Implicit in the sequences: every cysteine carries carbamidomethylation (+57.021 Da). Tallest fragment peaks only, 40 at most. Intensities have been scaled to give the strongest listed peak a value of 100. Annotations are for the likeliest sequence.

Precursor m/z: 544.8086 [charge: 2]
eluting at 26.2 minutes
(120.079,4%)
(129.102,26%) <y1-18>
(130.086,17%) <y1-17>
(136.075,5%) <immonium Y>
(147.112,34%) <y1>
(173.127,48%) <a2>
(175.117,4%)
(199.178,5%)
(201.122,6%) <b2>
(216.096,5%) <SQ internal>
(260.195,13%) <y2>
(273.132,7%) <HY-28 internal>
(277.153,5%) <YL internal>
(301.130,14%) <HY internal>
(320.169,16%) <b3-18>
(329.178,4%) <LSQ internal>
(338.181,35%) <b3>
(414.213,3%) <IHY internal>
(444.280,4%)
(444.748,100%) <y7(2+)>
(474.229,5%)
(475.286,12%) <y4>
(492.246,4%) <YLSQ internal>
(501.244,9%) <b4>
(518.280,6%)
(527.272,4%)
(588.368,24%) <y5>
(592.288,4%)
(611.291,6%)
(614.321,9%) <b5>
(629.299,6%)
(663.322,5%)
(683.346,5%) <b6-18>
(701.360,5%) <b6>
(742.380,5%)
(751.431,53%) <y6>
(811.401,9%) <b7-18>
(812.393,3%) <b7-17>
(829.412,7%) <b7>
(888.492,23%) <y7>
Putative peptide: SIHYLSQIK (high, 99%)
Theoretical neutral mass: 1087.6026 Da
Cleavages seen: 7 of 8
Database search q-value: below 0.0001
From protein: PolyA-specific ribonuclease subunit panl-2 (panl-2, P53015)
Species: Caenorhabditis elegans
Order not shown by the fragments: S1-I2

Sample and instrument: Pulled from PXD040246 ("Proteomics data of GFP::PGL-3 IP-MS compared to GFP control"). The sample was obtained from Caenorhabditis elegans. Conditions of this sample: material: embryos; treatment: heat stress (26 °C); extract: GFP-Trap immunoprecipitation. For digestion, trypsin was used. Spectra were acquired by HCD fragmentation; the instrument was Orbitrap Exploris 480.